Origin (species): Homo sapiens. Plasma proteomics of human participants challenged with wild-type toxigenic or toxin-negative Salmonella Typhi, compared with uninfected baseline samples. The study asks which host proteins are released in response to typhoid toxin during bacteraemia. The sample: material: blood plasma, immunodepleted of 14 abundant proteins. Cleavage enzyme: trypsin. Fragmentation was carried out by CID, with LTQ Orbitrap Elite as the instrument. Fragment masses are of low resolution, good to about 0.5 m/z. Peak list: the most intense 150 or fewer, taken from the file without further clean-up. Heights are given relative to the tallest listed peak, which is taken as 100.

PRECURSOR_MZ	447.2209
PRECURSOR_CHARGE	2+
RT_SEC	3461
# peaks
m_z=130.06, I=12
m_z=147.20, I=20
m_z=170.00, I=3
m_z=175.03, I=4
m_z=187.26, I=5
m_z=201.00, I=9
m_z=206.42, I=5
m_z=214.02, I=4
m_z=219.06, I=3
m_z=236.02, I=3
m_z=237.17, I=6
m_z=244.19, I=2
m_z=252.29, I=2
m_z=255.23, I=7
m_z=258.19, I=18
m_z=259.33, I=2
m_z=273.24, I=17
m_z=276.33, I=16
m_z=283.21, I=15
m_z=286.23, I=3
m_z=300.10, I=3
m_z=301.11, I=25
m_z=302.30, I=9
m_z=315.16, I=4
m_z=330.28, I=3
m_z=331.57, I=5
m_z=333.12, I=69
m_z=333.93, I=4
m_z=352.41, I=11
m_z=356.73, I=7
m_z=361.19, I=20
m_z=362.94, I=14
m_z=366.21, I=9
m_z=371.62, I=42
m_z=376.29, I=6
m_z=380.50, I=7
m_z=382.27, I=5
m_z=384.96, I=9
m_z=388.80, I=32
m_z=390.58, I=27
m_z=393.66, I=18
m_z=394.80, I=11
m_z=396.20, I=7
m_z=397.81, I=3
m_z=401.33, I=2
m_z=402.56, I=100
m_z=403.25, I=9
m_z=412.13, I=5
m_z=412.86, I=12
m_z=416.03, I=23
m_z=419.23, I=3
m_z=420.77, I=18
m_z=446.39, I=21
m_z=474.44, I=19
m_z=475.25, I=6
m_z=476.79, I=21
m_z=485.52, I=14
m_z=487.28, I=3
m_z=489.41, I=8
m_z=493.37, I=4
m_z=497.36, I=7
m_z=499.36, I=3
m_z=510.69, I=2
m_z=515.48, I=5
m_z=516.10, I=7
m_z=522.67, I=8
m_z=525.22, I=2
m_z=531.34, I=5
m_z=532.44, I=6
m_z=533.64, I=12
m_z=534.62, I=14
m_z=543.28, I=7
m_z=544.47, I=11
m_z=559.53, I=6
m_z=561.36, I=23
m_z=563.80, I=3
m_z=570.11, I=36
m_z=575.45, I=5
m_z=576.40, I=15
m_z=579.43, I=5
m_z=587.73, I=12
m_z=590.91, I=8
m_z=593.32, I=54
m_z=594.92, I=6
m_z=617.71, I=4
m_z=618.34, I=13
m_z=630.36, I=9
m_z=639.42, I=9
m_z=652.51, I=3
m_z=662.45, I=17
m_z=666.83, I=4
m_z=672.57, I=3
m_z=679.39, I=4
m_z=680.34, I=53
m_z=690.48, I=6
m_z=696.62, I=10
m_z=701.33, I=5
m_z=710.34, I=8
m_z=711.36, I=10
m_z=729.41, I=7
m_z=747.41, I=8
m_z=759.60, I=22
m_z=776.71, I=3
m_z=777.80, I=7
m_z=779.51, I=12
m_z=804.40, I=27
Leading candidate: (fo)-ANSFLGEK
Match confidence: good
Not ruled out: none
PTMs: formylation on the N-terminus
Elemental formula: C39H60N10O14
Backbone bonds with an ion: 5 of 7
Protein: Complement C4-A (C4A, P0C0L4)
Position in protein: 1175-1182
Neutral mass: 892.427 Da
Order not shown by the fragments: A1-N2, F4-L5
Assignments:
* 147.20 = y1
* 214.02 = b2
* 258.19 = y2-H2O
* 273.24 = a3
* 276.33 = y2
* 283.21 = b3-H2O
* 301.11 = b3
* 315.16 = y3-H2O
* 333.12 = y3
* 543.28 = b5-H2O
* 561.36 = b5
* 575.45 = y5-H2O
* 593.32 = y5
* 618.34 = b6
* 680.34 = y6
* 729.41 = b7-H2O
* 747.41 = b7